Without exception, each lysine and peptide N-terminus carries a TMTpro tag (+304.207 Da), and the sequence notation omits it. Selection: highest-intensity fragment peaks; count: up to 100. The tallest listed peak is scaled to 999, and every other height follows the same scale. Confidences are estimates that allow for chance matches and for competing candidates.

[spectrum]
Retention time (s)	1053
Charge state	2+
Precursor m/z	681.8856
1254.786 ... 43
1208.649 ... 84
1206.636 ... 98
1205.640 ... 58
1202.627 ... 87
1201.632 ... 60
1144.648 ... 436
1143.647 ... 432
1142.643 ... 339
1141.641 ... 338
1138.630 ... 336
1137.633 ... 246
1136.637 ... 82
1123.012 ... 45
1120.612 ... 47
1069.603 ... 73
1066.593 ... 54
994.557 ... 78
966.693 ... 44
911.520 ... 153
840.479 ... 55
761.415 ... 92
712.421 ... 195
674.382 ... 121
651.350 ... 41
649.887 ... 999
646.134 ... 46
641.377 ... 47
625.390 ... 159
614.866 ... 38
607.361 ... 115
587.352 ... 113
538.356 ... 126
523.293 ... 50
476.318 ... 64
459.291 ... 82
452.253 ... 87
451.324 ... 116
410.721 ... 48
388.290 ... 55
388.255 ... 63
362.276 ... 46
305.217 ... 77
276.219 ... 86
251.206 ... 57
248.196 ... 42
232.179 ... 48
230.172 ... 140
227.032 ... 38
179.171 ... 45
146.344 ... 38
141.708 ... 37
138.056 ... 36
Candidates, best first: {"M[+15.9949]AQSSSK": "near certain, 99%"}
PTMs: oxidation on M1; Molecular formula: C44[13C]14H101N11[15N]4O19S; Calculated mass: 1361.7470 Da; Precursor error: +7.1 ppm; Cleavages seen: 6 of 6; Protein match: Cullin-1 (Cul1, Q9WTX6); Location: 411-417; Taxon: Mus musculus; Residues whose order the peaks leave open: none
Interpreted peaks:
- 451.324: y1 +K
- 538.356: y2 +S
- 625.390: y3 +S
- 712.421: y4 +S
- 840.479: y5 +Q
- 911.520: y6 +A
- 452.253: b1 +M[+15.9949]
- 523.293: b2 +A
- 651.350: b3 +Q
- 459.291: b2-CH4SO
- 587.352: b3-CH4SO
- 674.382: b4-CH4SO
- 761.415: b5-CH4SO
- 649.887: precursor-CH4SO²⁺
- 305.217: tag ion

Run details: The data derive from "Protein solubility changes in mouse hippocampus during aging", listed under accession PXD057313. The sample under study is from Mus musculus. Experimental condition: run type: fraction series; material: hippocampus; fraction: 1. Protease: trypsin. Mass spectrometer Orbitrap Exploris 480, fragmentation HCD.